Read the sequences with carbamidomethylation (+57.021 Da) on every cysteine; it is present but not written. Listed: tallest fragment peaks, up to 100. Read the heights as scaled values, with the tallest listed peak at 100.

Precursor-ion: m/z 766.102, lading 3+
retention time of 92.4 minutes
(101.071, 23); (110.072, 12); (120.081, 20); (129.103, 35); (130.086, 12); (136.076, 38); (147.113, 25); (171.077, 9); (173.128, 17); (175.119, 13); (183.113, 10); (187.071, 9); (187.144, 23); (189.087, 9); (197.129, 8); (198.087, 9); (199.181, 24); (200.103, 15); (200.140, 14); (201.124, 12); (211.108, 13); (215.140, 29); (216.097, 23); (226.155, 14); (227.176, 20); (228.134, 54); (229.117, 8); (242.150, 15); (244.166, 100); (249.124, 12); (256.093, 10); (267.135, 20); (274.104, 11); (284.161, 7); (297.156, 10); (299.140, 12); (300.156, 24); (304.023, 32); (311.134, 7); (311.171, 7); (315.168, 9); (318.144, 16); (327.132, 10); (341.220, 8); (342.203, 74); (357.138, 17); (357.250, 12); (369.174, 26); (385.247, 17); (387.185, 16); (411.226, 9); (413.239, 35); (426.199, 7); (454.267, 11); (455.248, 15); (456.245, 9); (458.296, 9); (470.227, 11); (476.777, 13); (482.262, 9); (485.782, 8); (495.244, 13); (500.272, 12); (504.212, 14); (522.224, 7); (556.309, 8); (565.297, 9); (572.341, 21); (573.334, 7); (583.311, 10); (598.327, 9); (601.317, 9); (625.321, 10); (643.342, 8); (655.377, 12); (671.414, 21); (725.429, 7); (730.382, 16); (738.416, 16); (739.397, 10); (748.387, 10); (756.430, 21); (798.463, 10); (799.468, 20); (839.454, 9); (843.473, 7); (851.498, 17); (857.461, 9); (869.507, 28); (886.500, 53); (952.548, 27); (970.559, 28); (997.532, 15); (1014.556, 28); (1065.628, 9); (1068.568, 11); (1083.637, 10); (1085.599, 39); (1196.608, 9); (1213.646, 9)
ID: LNIDKATITLQAQSQVNTLPK (very strong, 99%)
PTMs: none | Elemental formula: C100H174N28O33 | Calculated mass: 2295.2798 Da | Intensity explained: 54% | Bond coverage: 18 of 20 | Species: Helicobacter cinaedi | Neutral mass: 2295.284 Da | Order not shown by the fragments: L1-N2, K5-A6
Peak annotations: {"Imm-Q": 101.071, "y1-H2O": 129.103, "y1-NH3": 130.086, "y1": 147.113, "int TI-CO": 187.144, "int TI-H2O": 197.129, "int QS-H2O": 198.087, "int QA": 200.103, "a2": 200.140, "int ID-CO": 201.124, "b2-NH3": 211.108, "int TI": 215.140, "int QS": 216.097, "y2-H2O": 226.155, "b2": 228.134, "int ID": 229.117, "int LQ": 242.150, "y2": 244.166, "b5-NH3++": 284.161, "int DKA": 315.168, "b3": 341.220, "y3": 357.250, "b4": 456.245, "y4": 458.296, "b9-H2O++": 476.777, "b9++": 485.782, "y5": 572.341, "y11-H2O++": 598.327, "b6": 655.377, "y6": 671.414, "b7-H2O": 738.416, "b7-NH3": 739.397, "b7": 756.430, "y7": 799.468, "b8-H2O": 851.498, "b8": 869.507, "y8": 886.500, "b9-H2O": 952.548, "b9": 970.559, "y9-NH3": 997.532, "y9": 1014.556, "b10-H2O": 1065.628, "y10-NH3": 1068.568, "b10": 1083.637, "y10": 1085.599, "y11": 1213.646}

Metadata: The analysed material came from Helicobacter cinaedi CCUG 18818 = ATCC BAA-847. Digestion was done with trypsin. Spectra from Q Exactive HF.